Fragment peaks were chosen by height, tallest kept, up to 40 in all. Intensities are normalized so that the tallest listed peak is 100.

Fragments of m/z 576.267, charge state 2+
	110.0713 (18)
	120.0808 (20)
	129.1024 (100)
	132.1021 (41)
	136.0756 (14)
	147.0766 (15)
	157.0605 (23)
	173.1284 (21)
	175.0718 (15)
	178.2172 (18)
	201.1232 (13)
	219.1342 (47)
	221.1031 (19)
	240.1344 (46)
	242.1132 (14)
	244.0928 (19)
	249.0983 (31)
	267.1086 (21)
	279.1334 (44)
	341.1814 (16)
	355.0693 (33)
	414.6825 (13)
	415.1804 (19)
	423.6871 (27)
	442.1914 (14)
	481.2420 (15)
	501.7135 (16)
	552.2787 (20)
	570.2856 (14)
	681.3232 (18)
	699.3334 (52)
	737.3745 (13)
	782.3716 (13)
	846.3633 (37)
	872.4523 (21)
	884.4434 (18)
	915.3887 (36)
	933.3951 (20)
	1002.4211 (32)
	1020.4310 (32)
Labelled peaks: 132.1021 y(1) | 219.1342 y(2) | 240.1344 b(2) | 341.1814 b(3) | 570.2856 b(6) | 699.3334 b(7) | 846.3633 b(8) | 423.6871 b(8)²⁺ | 933.3951 b(9) | 1020.4310 b(10) | 201.1232 y(2)-H2O | 481.2420 b(5)-H2O | 552.2787 b(6)-H2O | 681.3232 b(7)-H2O | 782.3716 b(8)-CH4SO | 414.6825 b(8)-H2O²⁺ | 915.3887 b(9)-H2O | 1002.4211 b(10)-H2O | 501.7135 b(10)-H2O²⁺ | 147.0766 int SS-CO | 157.0605 int SS-H2O | 175.0718 int SS
Top hit: (pyro)-QKTGTAEM(ox)SSI, very high
Explained intensity: 55% | Backbone bonds with an ion: 7 of 10 | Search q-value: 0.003 | Protein: ATP synthase F(1) complex subunit alpha, mitochondrial (ATP5F1A, P25705) | Position in protein: 44-54 | Protein's organism: Homo sapiens | Neutral mass: 1150.519 Da

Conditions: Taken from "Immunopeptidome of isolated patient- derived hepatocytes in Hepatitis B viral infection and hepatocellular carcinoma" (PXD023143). Sample species: Homo sapiens. Recorded for this sample: extract: HLA-I bound peptides (immunoprecipitation). The peptides were measured without protease digestion. Mass spectrometer: Orbitrap Fusion Lumos. Fragmentation method: HCD.